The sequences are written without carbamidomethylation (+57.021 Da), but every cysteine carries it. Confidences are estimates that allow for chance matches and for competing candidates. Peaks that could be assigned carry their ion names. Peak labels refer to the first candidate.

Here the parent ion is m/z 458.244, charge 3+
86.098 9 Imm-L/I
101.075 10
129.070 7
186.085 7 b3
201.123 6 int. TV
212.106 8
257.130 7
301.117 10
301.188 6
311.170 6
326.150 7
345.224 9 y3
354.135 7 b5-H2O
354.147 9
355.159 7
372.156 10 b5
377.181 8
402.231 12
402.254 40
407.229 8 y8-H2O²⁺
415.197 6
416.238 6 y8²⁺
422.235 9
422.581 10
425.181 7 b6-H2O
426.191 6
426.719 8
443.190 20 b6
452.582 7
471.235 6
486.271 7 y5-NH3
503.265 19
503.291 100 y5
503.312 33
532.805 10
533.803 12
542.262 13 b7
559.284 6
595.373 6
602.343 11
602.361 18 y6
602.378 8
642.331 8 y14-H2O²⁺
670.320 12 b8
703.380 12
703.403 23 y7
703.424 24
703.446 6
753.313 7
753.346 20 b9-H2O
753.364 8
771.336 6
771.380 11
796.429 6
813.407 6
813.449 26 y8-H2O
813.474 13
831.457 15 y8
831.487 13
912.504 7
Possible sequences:
- AGGADAVQTVTGGLR (almost certain, 99%)
Modifications: none; Monoisotopic mass: 1371.7106 Da; Bonds covered: 8 of 14; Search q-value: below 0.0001; Precursor neutral mass: 1371.710 Da

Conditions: Species: Homo sapiens. Raw data were re-searched with three search engines and a combined score under target-decoy FDR control. Runs are repeated analyses of the same fibroblast line, with no experimental groups. The peptides result from digestion with trypsin. Measurements were performed with TripleTOF 5600 as the instrument.